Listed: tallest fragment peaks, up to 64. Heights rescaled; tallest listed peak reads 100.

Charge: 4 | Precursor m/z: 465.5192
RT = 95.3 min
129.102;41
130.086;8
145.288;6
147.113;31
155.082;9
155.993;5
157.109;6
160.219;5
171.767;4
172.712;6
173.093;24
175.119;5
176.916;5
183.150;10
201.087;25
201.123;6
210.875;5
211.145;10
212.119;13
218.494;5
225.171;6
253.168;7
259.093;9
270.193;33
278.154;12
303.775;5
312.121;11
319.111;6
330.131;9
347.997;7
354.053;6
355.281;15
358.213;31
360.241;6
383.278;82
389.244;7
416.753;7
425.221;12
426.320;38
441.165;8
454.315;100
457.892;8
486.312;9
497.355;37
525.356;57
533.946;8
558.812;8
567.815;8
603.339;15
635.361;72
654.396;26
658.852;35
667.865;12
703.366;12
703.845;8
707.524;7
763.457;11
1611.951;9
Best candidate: RLLAAEAEELKPLFMK, secure, 99%
Modified residues: none
Theoretical neutral mass: 1858.0386 Da
Matched intensity: 82%
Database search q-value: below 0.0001
From protein: Sterol O-acyltransferase 1 (Soat1, Q61263)
Fragment annotation:
y1-H2O 129.102
y1-NH3 130.086
y1 147.113
AE-CO internal 173.093
PL-CO internal 183.150
AE internal 201.087
PL internal 211.145
b2-NH3 253.168
EE internal 259.093
b2 270.193
y2 278.154
EAE-H2O internal 312.121
EAE internal 330.131
a3 355.281
PLF internal 358.213
b3 383.278
y3 425.221
a4 426.320
b4 454.315
KPLF internal 486.312
a5 497.355
b5 525.356
y9-H2O 2+ 558.812
y9 2+ 567.815
y10 2+ 603.339
y5 635.361
b6 654.396
y11-H2O 2+ 658.852
y11 2+ 667.865
y12 2+ 703.366
y6 763.457

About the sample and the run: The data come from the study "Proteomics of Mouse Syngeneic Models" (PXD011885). The sample was obtained from Mus musculus. Sample conditions: strain: RENCA; tumor type: renal cancer; extract: membrane-enriched fraction. The protein sample was treated with trypsin for digestion. The instrument in this experiment was Q Exactive; ions were fragmented by HCD.